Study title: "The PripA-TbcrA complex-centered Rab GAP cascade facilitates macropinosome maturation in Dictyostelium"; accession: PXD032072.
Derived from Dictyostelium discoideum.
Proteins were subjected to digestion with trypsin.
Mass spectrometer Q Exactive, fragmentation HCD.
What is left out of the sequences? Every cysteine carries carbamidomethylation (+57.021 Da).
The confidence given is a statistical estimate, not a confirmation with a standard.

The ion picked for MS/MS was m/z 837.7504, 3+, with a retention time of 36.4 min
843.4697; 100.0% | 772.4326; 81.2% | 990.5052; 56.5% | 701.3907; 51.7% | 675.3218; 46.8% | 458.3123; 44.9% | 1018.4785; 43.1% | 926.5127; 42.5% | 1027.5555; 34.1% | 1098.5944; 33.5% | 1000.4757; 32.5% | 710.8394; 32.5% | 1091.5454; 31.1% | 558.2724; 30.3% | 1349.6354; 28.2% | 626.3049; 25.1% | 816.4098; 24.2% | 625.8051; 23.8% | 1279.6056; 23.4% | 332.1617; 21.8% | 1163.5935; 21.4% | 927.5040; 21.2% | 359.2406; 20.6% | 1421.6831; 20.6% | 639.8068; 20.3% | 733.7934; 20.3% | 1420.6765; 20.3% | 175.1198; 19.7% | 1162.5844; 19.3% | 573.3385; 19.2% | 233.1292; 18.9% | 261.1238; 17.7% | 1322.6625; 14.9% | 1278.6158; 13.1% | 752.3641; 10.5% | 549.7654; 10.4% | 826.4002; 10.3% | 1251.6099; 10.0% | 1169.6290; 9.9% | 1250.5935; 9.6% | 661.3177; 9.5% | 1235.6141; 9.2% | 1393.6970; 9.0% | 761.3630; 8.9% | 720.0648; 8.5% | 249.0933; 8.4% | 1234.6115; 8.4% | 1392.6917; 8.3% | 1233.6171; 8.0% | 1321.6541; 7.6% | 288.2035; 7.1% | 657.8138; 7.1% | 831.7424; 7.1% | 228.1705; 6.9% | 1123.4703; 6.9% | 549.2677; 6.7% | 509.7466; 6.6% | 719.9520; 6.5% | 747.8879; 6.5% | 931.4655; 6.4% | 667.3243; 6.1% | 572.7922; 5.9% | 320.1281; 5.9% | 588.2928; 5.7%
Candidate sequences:
1. VKTDRDESSPYAATM(ox)AAQDVALR: 99%
Modified residues: oxidation on M15
Formula: C104H171N31O39S
Monoisotopic mass: 2510.2071 Da
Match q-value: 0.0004
Species: Dictyostelium discoideum
Observed mass: 2510.229 Da
Residues the ladder does not order: V1-K2, T3-S8
Ion assignments:
843.4697; 100.0% <y8> | 772.4326; 81.2% <y7> | 990.5052; 56.5% <y9> | 701.3907; 51.7% <y6> | 675.3218; 46.8% <b12²⁺> | 458.3123; 44.9% <y4> | 1018.4785; 43.1% <b9> | 926.5127; 42.5% <y9-CH4SO> | 1027.5555; 34.1% <y10-CH4SO> | 1098.5944; 33.5% <y11-CH4SO> | 1000.4757; 32.5% <b9-H2O> | 710.8394; 32.5% <b13²⁺> | 1091.5454; 31.1% <y10> | 558.2724; 30.3% <b10²⁺> | 1349.6354; 28.2% <b12> | 626.3049; 25.1% <unknown> | 816.4098; 24.2% <p-CH4SO³⁺> | 625.8051; 23.8% <unknown> | 1279.6056; 23.4% <unknown> | 332.1617; 21.8% <int(PYA)> | 1163.5935; 21.4% <y11 isotope> | 927.5040; 21.2% <unknown> | 359.2406; 20.6% <y3> | 1421.6831; 20.6% <b13 isotope> | 639.8068; 20.3% <b11²⁺> | 733.7934; 20.3% <unknown> | 1420.6765; 20.3% <b13> | 175.1198; 19.7% <y1> | 1162.5844; 19.3% <y11> | 573.3385; 19.2% <y5> | 233.1292; 18.9% <int(PY-CO)> | 261.1238; 17.7% <int(PY)> | 1322.6625; 14.9% <unknown> | 1278.6158; 13.1% <b11> | 752.3641; 10.5% <b14-H2O²⁺> | 549.7654; 10.4% <b10-NH3²⁺> | 826.4002; 10.3% <b7-H2O> | 1251.6099; 10.0% <unknown> | 1169.6290; 9.9% <y12-CH4SO> | 1250.5935; 9.6% <unknown> | 661.3177; 9.5% <unknown> | 1235.6141; 9.2% <y12 2nd isotope> | 1393.6970; 9.0% <unknown> | 761.3630; 8.9% <b14²⁺> | 720.0648; 8.5% <unknown> | 249.0933; 8.4% <int(TM(ox))> | 1234.6115; 8.4% <y12 isotope> | 1392.6917; 8.3% <unknown> | 1233.6171; 8.0% <y12> | 1321.6541; 7.6% <unknown> | 288.2035; 7.1% <y2> | 657.8138; 7.1% <unknown> | 831.7424; 7.1% <p-H2O³⁺> | 228.1705; 6.9% <b2> | 1123.4703; 6.9% <unknown> | 549.2677; 6.7% <b10-H2O²⁺> | 509.7466; 6.6% <b9²⁺> | 719.9520; 6.5% <unknown> | 747.8879; 6.5% <unknown> | 931.4655; 6.4% <b8> | 667.3243; 6.1% <unknown> | 572.7922; 5.9% <y11-H2O²⁺> | 320.1281; 5.9% <int(ATM(ox))> | 588.2928; 5.7% <unknown>